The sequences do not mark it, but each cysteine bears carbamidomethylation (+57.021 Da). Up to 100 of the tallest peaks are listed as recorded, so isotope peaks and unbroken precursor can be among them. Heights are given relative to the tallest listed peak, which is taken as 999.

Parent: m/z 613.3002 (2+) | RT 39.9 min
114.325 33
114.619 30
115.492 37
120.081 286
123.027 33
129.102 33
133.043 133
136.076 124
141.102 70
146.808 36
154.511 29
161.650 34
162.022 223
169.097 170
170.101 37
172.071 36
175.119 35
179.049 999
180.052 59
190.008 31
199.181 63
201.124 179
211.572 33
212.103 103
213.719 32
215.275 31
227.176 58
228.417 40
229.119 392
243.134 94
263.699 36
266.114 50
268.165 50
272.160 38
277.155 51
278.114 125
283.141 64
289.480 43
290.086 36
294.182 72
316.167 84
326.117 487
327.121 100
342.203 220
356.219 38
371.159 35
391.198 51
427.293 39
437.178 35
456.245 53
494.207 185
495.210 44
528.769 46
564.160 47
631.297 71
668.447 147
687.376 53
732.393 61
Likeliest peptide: VELLYNPAFC (firm, 98%)
Modified residues: only the fixed ones
Elemental formula: C57H84N12O16S
Precursor error: +0.8 ppm
Bond coverage: 5 of 9
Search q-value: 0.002
Source protein: Complement C3 (C3, Q2UVX4)
Species: Bos taurus
Peptide ends: one end was not made by the enzyme
Annotation: 179.049 = y1 | 326.117 = y2 | 229.119 = b2 | 120.081 = imm. F | 342.203 = b3 | 494.207 = y4 | 201.124 = a2 | 169.097 = internal PA | 133.043 = imm. C(cam) | 278.114 = internal YN | 136.076 = imm. Y | 212.103 = internal NP | 327.121 = y2 13C | 243.134 = internal EL | 316.167 = internal PAF | 141.102 = internal PA-CO | 283.141 = internal NPA | 199.181 = internal LL-CO | 732.393 = b6 | 180.052 = y1 13C | 227.176 = internal LL | 277.155 = internal LY | 391.198 = internal LYN | 495.210 = y4 13C | 356.219 = internal ELL | 170.101 = internal PA 13C

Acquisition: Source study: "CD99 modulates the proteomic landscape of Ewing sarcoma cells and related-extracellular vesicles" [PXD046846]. The specimen is from Homo sapiens. Peptides were produced with trypsin as the protease. The data come from Q Exactive.